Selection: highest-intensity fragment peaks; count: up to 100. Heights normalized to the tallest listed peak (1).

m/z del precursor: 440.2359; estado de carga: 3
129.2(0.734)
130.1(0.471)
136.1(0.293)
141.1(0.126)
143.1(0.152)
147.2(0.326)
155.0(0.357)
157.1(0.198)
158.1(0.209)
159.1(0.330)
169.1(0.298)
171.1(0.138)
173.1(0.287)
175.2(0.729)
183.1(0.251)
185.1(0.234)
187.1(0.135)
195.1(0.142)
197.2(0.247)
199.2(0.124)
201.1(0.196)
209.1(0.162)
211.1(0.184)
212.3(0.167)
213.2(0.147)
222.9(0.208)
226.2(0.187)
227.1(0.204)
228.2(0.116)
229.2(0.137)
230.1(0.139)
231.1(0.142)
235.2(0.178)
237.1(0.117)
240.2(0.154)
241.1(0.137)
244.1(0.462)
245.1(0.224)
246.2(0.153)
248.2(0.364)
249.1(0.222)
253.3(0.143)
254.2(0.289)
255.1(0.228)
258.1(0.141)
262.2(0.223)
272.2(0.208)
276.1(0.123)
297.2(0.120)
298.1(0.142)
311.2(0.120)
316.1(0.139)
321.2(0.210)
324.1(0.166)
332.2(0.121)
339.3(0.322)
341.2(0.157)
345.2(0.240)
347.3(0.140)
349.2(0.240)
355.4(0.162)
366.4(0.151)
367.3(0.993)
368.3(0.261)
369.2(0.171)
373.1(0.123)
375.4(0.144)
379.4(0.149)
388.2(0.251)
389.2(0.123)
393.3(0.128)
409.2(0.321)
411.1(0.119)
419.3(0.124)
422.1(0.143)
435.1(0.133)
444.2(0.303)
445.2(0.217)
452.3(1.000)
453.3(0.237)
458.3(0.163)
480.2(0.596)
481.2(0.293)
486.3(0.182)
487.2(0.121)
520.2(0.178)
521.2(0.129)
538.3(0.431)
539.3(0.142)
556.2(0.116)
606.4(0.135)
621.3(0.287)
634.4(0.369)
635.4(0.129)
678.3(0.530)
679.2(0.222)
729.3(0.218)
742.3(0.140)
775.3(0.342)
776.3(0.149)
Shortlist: {"RPIIPGM(ox)EFSR": "high"}
Elemental formula: C58H95N17O16S
Monoisotopic mass: 1317.6863 Da
Explained intensity: 28%
From protein: Sphingosine 1-phosphate receptor 1 (S1pr1, O08530)
Location: 342-352
Organism: Mus musculus
Measured neutral mass: 1317.686 Da
Explained peaks: [(129.2, "a1"), (157.1, "y1-H2O"), (158.1, "y1-NH3"), (175.2, "y1"), (226.2, "a2"), (237.1, "b2-NH3"), (254.2, "b2"), (262.2, "y2"), (339.3, "a3"), (349.2, "b3-H2O"), (367.3, "b3"), (368.3, "b3 iso1"), (409.2, "y3"), (480.2, "b4"), (538.3, "y4"), (539.3, "y4 iso1"), (634.4, "b6"), (635.4, "b6 iso1"), (742.3, "y6")]

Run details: The biological material was derived from Mus musculus. Conditions of this sample: material: spinal cord lysate; extract: SDS-PAGE gel slice, in-gel trypsin digest. The experiment used Orbitrap Fusion Lumos as its mass spectrometer. Fragment masses are of low resolution, good to about 0.5 m/z.